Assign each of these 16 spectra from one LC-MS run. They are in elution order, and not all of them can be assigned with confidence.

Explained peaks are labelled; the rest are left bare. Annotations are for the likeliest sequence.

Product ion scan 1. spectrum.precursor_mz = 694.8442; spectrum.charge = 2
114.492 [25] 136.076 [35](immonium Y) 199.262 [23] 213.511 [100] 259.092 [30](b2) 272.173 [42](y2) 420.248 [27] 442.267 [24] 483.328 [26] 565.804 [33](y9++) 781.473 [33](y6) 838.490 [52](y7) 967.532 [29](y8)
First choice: EEYEGPNK(ac)KPR
Match probability: 50%
Alternative assignments: EEYEGPNKK(ac)PR (confidence 50%)
The site of the modification is ambiguous.
From protein: Splicing factor, proline- and glutamine-rich (SFPQ, P23246) | Protein positions: 696-706 | Observed mass: 1387.674 Da

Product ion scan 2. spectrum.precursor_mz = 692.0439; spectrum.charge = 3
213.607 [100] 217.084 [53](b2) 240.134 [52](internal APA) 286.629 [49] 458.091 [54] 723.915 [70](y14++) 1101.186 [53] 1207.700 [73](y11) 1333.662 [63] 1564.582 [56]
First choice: SETAPAAPAAPAPAEKTPVK(ac)K
Match probability: 30%
Alternative assignments: SETAPAAPAAPAPAEK(ac)TPVKK (confidence 25%)
The site of the modification is ambiguous.
Observed mass: 2073.110 Da

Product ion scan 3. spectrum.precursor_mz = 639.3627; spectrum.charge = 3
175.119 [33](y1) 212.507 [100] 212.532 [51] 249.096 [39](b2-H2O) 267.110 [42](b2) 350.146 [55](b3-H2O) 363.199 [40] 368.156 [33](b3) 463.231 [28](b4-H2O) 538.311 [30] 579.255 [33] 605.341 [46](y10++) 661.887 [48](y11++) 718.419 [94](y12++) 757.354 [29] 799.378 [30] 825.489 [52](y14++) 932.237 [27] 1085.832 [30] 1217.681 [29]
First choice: (ac)-SHTILLVQPTK(ac)RPEGR
Match probability: 90%
Theoretical neutral mass: 1915.0639 Da | Share of listed intensity explained: 54% | Bond coverage: 6 of 15 | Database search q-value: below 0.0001 | From protein: Enhancer of rudimentary homolog (ERH, P84090) | Protein positions: 2-17 | Observed mass: 1915.066 Da

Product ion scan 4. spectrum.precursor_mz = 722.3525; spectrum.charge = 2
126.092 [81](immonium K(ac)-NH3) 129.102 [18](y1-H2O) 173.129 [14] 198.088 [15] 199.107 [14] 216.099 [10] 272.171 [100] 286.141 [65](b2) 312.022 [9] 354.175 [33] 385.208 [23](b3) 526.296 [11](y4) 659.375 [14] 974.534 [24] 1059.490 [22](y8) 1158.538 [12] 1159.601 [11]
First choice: DK(ac)VMC(cam)IEHEIK
Match probability: 90%
Theoretical neutral mass: 1442.6898 Da | Share of listed intensity explained: 46% | Bond coverage: 3 of 10 | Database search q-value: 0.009 | From protein: Signal transducer and activator of transcription 1-alpha/beta (STAT1, P42224) | Protein positions: 151-161 | Observed mass: 1442.690 Da

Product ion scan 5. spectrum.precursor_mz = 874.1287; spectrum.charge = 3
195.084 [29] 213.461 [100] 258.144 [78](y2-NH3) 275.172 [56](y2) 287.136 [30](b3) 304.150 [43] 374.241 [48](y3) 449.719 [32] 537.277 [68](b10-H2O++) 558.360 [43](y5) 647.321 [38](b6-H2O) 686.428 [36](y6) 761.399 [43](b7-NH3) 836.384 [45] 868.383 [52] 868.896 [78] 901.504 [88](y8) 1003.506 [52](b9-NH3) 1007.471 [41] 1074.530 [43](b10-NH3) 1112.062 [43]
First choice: QASIQHIQNAIDTEK(ac)SQQALVQK
Match probability: 90%
Theoretical neutral mass: 2619.3616 Da | Share of listed intensity explained: 57% | Bond coverage: 6 of 22 | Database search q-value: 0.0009 | From protein: ATP synthase peripheral stalk subunit b, mitochondrial (ATP5PB, P24539) | Protein positions: 140-162 | Observed mass: 2619.364 Da

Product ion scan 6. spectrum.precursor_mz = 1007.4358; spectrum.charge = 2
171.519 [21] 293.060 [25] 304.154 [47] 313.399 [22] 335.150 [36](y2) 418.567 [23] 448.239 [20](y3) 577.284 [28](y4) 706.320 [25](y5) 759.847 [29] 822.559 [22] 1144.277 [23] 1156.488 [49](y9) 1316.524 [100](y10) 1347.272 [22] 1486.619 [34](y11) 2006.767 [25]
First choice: DLGGNAK(ac)C(cam)SDFTEEIC(cam)R
Match probability: 90%
Theoretical neutral mass: 2012.8568 Da | Share of listed intensity explained: 53% | Bond coverage: 7 of 16 | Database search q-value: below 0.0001 | From protein: Isocitrate dehydrogenase [NAD] subunit alpha, mitochondrial (IDH3A, P50213) | Protein positions: 344-360 | Observed mass: 2012.857 Da

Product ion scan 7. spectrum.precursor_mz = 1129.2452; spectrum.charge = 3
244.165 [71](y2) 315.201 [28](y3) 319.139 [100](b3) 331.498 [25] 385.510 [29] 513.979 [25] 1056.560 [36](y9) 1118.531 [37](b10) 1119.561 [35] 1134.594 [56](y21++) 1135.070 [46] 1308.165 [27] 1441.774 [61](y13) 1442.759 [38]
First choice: NGFIQSLKDDPSQSTNVLGEAKK(ac)LNESQAPK
Match probability: 50%
Alternative assignments: NGFIQSLKDDPSQSTNVLGEAK(ac)KLNESQAPK (confidence 10%)
The site of the modification is ambiguous.
Observed mass: 3384.714 Da

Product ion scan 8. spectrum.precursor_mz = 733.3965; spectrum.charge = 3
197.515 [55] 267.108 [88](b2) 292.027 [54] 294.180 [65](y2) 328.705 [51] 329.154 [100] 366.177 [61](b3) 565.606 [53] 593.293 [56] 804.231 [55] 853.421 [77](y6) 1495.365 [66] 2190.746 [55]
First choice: HEVININLK(ac)NKPEWFFK
Match probability: 55%
Alternative assignments: HEVININLKNK(ac)PEWFFK (confidence 35%)
The site of the modification is ambiguous.
From protein: Glutathione S-transferase omega-1 (GSTO1, P78417) | Protein positions: 49-65 | Observed mass: 2197.168 Da

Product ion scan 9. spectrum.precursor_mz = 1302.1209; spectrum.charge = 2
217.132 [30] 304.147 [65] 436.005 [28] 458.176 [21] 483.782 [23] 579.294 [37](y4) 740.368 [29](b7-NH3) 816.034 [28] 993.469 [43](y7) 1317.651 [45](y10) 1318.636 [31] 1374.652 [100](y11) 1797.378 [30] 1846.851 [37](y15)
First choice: VGNPFELDTQQGPQVDK(ac)EQFER
Match probability: 60%
Observed mass: 2602.227 Da

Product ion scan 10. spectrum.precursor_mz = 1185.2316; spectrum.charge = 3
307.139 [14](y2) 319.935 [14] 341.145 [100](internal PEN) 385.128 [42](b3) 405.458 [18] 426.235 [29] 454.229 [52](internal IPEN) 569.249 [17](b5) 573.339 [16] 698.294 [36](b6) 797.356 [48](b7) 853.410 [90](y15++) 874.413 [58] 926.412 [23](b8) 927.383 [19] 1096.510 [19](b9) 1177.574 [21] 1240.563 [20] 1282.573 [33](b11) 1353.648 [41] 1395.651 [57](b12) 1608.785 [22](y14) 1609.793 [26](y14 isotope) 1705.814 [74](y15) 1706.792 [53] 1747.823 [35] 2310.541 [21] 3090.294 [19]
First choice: SHC(cam)IAEVEK(ac)DAIPENLPPLTADFAEDKDVC(cam)K
Match probability: 90%
Theoretical neutral mass: 3552.6753 Da | Share of listed intensity explained: 64% | Bond coverage: 11 of 30 | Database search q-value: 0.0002 | From protein: Albumin (ALB, P02769) | Protein positions: 310-340 | Observed mass: 3552.673 Da

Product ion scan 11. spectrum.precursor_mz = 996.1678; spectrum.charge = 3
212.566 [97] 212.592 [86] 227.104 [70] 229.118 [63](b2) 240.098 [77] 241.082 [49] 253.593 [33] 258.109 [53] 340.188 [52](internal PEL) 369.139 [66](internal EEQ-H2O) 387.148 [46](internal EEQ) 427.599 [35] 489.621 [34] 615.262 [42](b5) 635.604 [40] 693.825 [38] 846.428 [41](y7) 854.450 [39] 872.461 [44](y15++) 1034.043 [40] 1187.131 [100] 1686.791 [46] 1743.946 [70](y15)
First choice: VEEQEPELTSTPNFVVEVIK(ac)NDDGKK
Match probability: 30%
Alternative assignments: VEEQEPELTSTPNFVVEVIKNDDGK(ac)K (confidence 25%)
The site of the modification is ambiguous.
Observed mass: 2985.482 Da

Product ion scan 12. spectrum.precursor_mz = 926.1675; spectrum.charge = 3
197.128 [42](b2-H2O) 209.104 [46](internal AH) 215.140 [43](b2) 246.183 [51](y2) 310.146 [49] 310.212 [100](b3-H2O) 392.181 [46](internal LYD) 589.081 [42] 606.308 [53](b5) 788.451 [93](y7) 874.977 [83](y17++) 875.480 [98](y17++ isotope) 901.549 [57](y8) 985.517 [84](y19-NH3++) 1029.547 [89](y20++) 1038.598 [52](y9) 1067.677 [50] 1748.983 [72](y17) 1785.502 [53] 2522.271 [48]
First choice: LTLYDIAHTPGVAADLSHIETK(ac)AAVK
Match probability: 90%
Theoretical neutral mass: 2775.4807 Da | Share of listed intensity explained: 81% | Bond coverage: 8 of 25 | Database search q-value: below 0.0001 | From protein: Malate dehydrogenase, mitochondrial (MDH2, P40926) | Protein positions: 53-78 | Observed mass: 2775.481 Da

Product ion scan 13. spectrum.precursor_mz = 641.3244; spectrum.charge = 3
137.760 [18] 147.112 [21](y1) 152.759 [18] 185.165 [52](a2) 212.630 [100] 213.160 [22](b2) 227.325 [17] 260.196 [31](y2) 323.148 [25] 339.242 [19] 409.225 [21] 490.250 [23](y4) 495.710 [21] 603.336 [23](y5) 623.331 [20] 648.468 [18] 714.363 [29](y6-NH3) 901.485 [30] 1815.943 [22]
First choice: VLDSFC(cam)EGLK(ac)QLDDLK
Match probability: 90%
Theoretical neutral mass: 1920.9503 Da | Share of listed intensity explained: 38% | Bond coverage: 5 of 15 | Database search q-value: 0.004 | From protein: Hemoglobin fetal subunit beta (P02081) | Protein positions: 66-81 | Observed mass: 1920.951 Da

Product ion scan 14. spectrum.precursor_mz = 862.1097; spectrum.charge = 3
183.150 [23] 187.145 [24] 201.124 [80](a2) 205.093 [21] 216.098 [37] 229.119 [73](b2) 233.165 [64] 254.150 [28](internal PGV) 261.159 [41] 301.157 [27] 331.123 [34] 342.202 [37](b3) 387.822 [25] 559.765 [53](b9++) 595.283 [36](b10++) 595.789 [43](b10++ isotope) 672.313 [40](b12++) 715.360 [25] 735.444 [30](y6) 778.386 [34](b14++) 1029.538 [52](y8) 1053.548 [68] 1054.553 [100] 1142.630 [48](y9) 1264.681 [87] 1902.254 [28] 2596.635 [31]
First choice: DLLVHWC(cam)HGAPGVIYMLIQAYK
Match probability: 90%
Theoretical neutral mass: 2583.3130 Da | Share of listed intensity explained: 47% | Bond coverage: 8 of 21 | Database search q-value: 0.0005 | From protein: Glutathione S-transferase LANCL1 (LANCL1, O43813) | Protein positions: 270-291 | Observed mass: 2583.307 Da

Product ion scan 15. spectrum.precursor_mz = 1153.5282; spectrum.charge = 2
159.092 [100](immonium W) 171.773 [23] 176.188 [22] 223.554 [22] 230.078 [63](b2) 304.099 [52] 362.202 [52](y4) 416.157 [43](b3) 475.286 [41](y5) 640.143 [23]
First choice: DNWVSFMDTM(ox)LQM(ox)SILGSAK
Match probability: 25%
Alternative assignments: DNWVSFM(ox)DTMLQM(ox)SILGSAK (confidence 20%); DNWVSFM(ox)DTM(ox)LQMSILGSAK (confidence 15%)
The site of the modification is ambiguous.
Observed mass: 2305.042 Da

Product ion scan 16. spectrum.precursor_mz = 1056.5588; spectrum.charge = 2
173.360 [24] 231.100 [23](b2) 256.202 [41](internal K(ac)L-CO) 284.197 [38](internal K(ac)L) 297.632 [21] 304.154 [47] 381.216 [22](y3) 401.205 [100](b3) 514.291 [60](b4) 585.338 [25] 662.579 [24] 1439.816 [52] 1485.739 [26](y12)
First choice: TEK(ac)LLETIDQLYLEYAK
Match probability: 85%
Theoretical neutral mass: 2111.1038 Da | Share of listed intensity explained: 62% | Bond coverage: 5 of 16 | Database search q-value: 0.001 | From protein: Alpha-actinin-1 (ACTN1, P12814) | Protein positions: 500-516 | Observed mass: 2111.103 Da

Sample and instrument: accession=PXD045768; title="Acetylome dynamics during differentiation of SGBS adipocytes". The biological source of the sample is Homo sapiens. For digestion, trypsin was used. Measurements were performed with Q Exactive HF as the instrument.